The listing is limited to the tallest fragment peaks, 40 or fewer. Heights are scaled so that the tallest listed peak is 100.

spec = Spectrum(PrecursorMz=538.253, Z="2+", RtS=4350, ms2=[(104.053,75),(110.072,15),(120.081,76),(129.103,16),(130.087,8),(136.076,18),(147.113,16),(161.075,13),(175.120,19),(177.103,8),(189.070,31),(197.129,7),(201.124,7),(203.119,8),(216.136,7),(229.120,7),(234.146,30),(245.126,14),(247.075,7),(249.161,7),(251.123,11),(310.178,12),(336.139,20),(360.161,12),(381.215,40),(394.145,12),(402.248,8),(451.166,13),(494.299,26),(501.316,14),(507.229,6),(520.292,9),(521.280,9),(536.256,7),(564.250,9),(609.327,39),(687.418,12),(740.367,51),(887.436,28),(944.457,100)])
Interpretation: MGFMDLFSK
Assignment confidence: 99%
Molecular formula: C49H74N10O13S2
Calculated monoisotopic mass: 1074.4878 Da
Matched intensity: 77%
Cleavages seen: 8 of 8
Taxon: Zalophus californianus
Precursor neutral mass: 1074.491 Da
Fragment annotation: 104.053 [immonium M], 120.081 [immonium F], 129.103 [y1-H2O], 130.087 [y1-NH3], 147.113 [y1], 161.075 [a2], 189.070 [b2], 201.124 [int(DL-CO)], 216.136 [y2-H2O], 229.120 [int(DL)], 234.146 [y2], 247.075 [int(MD)], 336.139 [b3], 360.161 [int(MDL)], 381.215 [y3], 394.145 [int(FMD)], 451.166 [int(GFMD)], 494.299 [y4], 507.229 [int(FMDL)], 609.327 [y5], 740.367 [y6], 887.436 [y7], 944.457 [y8]

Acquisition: Sample species: Zalophus californianus. Experimental condition: material: cerebrospinal fluid; setting: stranded animals in rehabilitation, collected post-mortem. Digestion: trypsin. Run on Orbitrap Fusion Lumos.